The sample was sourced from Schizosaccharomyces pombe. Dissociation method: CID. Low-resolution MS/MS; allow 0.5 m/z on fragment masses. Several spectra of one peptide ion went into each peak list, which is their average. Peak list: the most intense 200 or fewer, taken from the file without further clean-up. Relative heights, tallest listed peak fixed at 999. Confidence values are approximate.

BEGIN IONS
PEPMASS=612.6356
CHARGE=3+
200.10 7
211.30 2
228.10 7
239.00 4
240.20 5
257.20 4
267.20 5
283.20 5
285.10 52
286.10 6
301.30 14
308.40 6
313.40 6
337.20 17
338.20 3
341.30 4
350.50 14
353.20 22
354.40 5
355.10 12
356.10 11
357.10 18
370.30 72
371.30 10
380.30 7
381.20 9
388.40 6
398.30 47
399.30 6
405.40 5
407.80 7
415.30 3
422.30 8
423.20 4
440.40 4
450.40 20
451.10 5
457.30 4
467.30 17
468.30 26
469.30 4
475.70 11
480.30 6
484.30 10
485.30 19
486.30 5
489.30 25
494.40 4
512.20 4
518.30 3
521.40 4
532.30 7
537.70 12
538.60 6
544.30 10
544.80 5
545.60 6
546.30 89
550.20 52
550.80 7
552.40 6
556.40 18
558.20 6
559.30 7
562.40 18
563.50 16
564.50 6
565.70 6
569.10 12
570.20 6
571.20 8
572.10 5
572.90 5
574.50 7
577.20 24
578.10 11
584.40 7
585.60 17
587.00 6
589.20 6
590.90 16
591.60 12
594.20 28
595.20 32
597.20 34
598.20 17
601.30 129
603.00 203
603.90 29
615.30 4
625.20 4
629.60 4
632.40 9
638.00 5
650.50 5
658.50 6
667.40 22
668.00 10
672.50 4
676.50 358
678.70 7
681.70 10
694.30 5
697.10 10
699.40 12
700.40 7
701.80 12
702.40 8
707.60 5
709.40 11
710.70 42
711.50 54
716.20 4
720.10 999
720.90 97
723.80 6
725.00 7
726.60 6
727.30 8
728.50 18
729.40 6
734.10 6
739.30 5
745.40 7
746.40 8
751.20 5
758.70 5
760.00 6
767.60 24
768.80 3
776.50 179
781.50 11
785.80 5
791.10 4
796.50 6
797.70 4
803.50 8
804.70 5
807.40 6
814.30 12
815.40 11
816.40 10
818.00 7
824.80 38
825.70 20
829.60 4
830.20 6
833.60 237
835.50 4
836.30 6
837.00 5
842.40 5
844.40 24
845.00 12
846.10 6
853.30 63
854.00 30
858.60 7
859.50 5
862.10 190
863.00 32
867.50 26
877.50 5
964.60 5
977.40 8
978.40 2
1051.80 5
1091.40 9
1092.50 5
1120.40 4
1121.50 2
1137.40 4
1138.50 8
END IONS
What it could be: {"LGNLSFLNYDHSSSPGK": "99%"}
Modifications: none | Calculated mass: 1834.8850 Da | Intensity explained: 56% | Bonds covered: 8 of 16 | Protein: UPF0744 protein C106.03 (SPBC106.03, Q9URV8) | Protein positions: 269-285 | Residues whose order the peaks leave open: Y9-K17
Marked peaks: b3 at 285.10 | b4 at 398.30 | b4 isotope at 399.30 | b5-NH3 at 468.30 | b5-NH3 isotope at 469.30 | y9++ at 489.30 | y10++ at 546.30 | y11++ at 603.00 | y12-H2O++ at 667.40 | y12++ at 676.50 | y13++ at 720.10 | y14-H2O++ at 767.60 | y14++ at 776.50 | y15++ at 833.60 | y16++ at 862.10